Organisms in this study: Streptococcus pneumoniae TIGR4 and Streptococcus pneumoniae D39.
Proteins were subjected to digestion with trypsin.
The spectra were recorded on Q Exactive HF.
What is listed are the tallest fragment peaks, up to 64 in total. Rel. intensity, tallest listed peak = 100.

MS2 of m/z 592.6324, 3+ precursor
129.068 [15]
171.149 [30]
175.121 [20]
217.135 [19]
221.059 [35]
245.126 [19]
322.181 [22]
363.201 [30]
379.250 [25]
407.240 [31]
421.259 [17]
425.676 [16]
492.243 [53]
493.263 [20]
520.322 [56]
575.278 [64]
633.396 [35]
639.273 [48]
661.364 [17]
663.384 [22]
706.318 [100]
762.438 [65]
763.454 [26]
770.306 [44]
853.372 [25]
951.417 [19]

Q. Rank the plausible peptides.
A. VVAHLIEPFMM(+15.99)ETSR 0.98

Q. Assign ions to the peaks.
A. 171.149 [a2+], 175.121 [y1+], 245.126 [y2-NH3+], 363.201 [y3+], 407.240 [b4+], 492.243 [y4+], 520.322 [b5+], 575.278 [y5-CH4SO+], 633.396 [b6+], 639.273 [y5+], 706.318 [y6-CH4SO+], 762.438 [b7+], 770.306 [y6+]

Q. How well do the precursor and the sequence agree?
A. The calculated m/z comes out at 592.6321, for an error of +0.4 ppm.

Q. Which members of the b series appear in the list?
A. b4, b5, b6 and b7.